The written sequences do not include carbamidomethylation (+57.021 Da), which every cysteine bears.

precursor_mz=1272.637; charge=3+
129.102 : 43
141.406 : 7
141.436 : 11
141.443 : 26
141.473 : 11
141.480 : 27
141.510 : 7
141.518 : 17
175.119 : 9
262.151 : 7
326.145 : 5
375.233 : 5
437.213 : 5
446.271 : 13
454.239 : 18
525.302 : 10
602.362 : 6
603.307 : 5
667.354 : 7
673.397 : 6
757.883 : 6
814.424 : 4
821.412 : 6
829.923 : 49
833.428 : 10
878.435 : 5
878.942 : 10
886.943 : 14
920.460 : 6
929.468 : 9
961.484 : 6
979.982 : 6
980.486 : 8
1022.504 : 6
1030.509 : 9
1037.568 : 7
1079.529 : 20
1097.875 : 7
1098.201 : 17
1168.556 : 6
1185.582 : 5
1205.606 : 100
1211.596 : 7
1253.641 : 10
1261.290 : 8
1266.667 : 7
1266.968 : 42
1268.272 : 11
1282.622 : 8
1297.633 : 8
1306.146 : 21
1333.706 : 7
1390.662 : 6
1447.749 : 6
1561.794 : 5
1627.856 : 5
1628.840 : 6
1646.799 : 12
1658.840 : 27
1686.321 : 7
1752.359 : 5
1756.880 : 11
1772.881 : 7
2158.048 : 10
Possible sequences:
1. ALKPDNRIESEGGFIETWNPNNKPFQCAGVALSR, very strong
Calculated mass: 3814.8849 Da; Intensity explained: 67%; Backbone bonds with an ion: 22 of 33; Neutral mass: 3814.889 Da; Cleavage: one end was not made by the enzyme
Ions assigned: 175.119 (y1), 262.151 (y2), 375.233 (y3), 446.271 (y4), 602.362 (y6), 673.397 (y7), 833.428 (y8), 961.484 (y9), 1205.606 (y11), 603.307 (y11^2+), 1333.706 (y12), 667.354 (y12^2+), 1447.749 (y13), 1561.794 (y14), 1658.840 (y15), 829.923 (y15^2+), 1772.881 (y16), 886.943 (y16^2+), 979.982 (y17^2+), 1030.509 (y18^2+), 1168.556 (y31^3+), 525.302 (b5), 1037.568 (b9), 1253.641 (b11), 757.883 (b14^2+), 814.424 (b15^2+), 1756.880 (b16), 878.942 (b16^2+), 929.468 (b17^2+), 1022.504 (b18^2+), 2158.048 (b19), 1079.529 (b19^2+), 1306.146 (b23^2+), 821.412 (y15-NH3^2+), 878.435 (y16-NH3^2+), 920.460 (b17-H2O^2+), 1297.633 (b23-NH3^2+), 1266.968 (precursor-NH3^3+), 326.145 (int NPN), 454.239 (int PNNK), 980.486 (y17^2+ 13C)

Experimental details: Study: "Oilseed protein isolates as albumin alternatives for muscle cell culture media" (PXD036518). Sample conditions: organism: Glycine max; material: soybean protein isolate; extract: alkaline extraction, acid precipitation, soluble at pH 7.2, ultrafiltration 3 kDa. Enzyme: trypsin. Precursors were fragmented using HCD; instrument: Orbitrap Exploris 480.